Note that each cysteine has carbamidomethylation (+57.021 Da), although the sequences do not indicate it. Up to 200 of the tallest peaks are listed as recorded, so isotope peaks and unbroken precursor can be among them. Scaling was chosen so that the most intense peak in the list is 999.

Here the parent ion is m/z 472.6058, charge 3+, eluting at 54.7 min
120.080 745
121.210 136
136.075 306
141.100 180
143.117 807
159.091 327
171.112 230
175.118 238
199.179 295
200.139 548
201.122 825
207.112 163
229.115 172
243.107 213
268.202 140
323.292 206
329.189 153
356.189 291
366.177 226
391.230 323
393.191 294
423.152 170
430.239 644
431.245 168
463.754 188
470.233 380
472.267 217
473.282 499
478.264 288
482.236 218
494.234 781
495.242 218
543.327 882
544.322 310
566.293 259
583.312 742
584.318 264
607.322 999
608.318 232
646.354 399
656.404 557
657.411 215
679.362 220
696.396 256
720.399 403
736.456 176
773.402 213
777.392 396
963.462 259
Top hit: NLQNLLILTAM[+15.9949]R
Chance of being right: 0.99
Not ruled out: none close
Formula: C61H110N18O18S
Precursor mass error: -0.7 ppm
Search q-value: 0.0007
Source protein: Probable clathrin heavy chain 1 (chc-1, P34574)
Location: 1025-1036
Residues the ladder does not order: N1-Q3, A10-M11
Explained peaks: 607.322 y5, 494.234 y4, 583.312 b5, 430.239 y4-CH4SO, 656.404 y6-CH4SO, 200.139 a2, 720.399 y6, 470.233 b4, 393.191 y3, 356.189 b3, 584.318 b5 iso1, 566.293 b5-NH3, 696.396 b6, 175.118 y1, 679.362 b6-NH3, 495.242 y4 iso1, 657.411 y6-CH4SO iso1, 431.245 y4-CH4SO iso1, 329.189 y3-CH4SO

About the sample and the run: Derived from Caenorhabditis elegans. The digesting enzyme was trypsin. Spectra were acquired by HCD fragmentation; the instrument was Orbitrap Exploris 480.